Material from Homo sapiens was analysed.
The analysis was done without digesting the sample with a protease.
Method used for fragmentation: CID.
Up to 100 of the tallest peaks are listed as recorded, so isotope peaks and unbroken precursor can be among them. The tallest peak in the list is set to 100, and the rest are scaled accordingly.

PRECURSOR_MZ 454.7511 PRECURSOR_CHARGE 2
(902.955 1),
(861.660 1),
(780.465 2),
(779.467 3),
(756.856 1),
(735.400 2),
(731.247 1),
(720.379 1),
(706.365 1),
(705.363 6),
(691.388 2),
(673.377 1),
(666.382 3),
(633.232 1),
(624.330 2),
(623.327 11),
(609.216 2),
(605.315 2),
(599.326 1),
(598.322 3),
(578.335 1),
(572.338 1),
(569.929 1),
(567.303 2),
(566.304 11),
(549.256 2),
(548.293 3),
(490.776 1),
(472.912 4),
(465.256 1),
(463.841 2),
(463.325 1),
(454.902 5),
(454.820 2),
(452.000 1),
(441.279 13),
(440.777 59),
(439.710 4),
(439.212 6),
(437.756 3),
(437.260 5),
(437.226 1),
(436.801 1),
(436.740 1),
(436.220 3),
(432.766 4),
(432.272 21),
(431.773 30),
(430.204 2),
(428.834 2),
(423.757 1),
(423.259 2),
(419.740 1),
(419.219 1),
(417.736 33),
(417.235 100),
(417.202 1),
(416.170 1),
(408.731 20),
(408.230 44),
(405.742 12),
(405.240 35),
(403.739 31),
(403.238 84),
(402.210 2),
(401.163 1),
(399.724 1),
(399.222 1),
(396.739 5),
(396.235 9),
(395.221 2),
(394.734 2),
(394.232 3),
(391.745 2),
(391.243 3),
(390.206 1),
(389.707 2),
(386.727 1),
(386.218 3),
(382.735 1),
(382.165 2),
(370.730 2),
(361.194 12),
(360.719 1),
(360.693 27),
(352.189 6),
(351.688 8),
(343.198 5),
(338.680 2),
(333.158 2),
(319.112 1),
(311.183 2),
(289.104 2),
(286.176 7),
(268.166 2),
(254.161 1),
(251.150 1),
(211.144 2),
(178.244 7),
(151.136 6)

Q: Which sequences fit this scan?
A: GPRGPTGPIG
Conf.: 99%

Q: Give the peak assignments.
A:
| m/z | ion |
|---|---|
| 286.18 | y3 +PIG |
| 343.20 | y4 +G |
| 598.32 | y7 +GPT |
| 311.18 | b3 +GPR |
| 465.26 | b5 +GP |
| 566.30 | b6 +T |
| 623.33 | b7 +G |
| 720.38 | b8 +P |
| 360.69 | b8^2 |
| 417.24 | b9^2 +I |
| 268.17 | y3-18 |
| 548.29 | b6-18 |
| 605.32 | b7-18 |
| 351.69 | b8-18^2 |
| 408.23 | b9-18^2 |
| 437.26 | a5 |
| 352.19 | b8-18^2 13C |
| 361.19 | b8^2 13C |
| 408.73 | b9-18^2 13C |
| 417.74 | b9^2 13C |
| 567.30 | b6 13C |
| 599.33 | y7 13C |
| 624.33 | b7 13C |